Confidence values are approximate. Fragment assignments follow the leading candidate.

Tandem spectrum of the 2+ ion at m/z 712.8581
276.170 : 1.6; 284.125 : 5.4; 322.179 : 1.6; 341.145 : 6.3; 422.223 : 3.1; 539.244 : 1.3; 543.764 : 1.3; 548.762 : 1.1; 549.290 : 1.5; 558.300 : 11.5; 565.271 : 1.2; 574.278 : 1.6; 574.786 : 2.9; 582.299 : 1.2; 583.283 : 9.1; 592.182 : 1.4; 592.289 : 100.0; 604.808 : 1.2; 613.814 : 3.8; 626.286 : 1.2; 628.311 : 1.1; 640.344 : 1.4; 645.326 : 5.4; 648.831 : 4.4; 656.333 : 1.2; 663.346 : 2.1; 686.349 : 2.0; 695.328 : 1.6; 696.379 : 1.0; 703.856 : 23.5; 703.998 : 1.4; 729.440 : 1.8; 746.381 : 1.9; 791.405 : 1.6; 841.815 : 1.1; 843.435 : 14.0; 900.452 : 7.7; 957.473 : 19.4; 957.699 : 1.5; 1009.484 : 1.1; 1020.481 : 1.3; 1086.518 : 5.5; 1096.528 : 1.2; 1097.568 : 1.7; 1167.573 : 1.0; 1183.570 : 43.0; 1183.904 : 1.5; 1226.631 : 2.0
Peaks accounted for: 276.170 = y2+, 558.300 = y5+, 645.326 = y6+, 746.381 = y7+, 843.435 = y8+, 422.223 = y8++, 900.452 = y9+, 957.473 = y10+, 1086.518 = y11+, 543.764 = y11++, 1183.570 = y12+, 592.289 = y12++, 648.831 = y13++, 628.311 = y6-NH3+, 583.283 = y12-H2O++, 322.179 = b3-NH3+, 565.271 = b6-NH3+, 703.856 = prec-H2O++, 284.125 = internal PEG, 341.145 = internal PEGG, 539.244 = internal PEGGPT
Sequences that fit:
- QLPEGGPTSPANTR: 99%
Precursor error: -2.7 ppm
Explained intensity: 86%
Bonds covered: 10 of 13
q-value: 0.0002
Protein match: Uncharacterized protein (MXAN_3688, Q1D648)
Precursor neutral mass: 1423.702 Da

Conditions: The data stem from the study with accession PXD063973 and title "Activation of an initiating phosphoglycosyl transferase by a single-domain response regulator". Organism(s): Myxococcus xanthus DK 1622. The sample: strain: DK1622 background; material: cells. Digestion protease: trypsin. Setup: Orbitrap Exploris 480, HCD.